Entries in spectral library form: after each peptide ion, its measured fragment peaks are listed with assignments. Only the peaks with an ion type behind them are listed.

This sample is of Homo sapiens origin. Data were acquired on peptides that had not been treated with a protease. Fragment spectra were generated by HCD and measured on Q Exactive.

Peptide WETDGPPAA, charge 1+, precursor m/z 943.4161
```text
70.066=20% (P immonium)
159.092=3% (W immonium)
252.134=2% (internal GPP)
258.146=10% (y3+)
266.151=3% (internal PPA)
270.110=3% (internal DGP)
323.171=11% (internal GPPA)
355.197=100% (y4+)
412.219=27% (y5+)
532.206=2% (b4+)
589.229=2% (b5+)
628.290=13% (y7+)
668.276=7% (b6-H2O+)
686.284=3% (b6+)
854.364=6% (b8+)
925.402=7% (parent-H2O+)
```
Confidence in the match: almost certain

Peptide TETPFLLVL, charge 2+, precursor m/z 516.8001
```text
72.082=94% (V immonium)
86.097=100% (L/I immonium)
120.081=16% (F immonium)
132.102=30% (y1+)
203.104=5% (a2+)
213.160=6% (y2-H2O+)
231.098=7% (b2+)
231.171=25% (y2+)
245.129=6% (internal PF)
332.148=4% (b3+)
358.213=15% (internal PFL)
471.299=9% (internal PFLL)
576.265=5% (b5+)
671.335=11% (b6-H2O+)
689.348=22% (b6+)
784.425=22% (b7-H2O+)
802.432=14% (b7+)
```
Confidence in the match: highly likely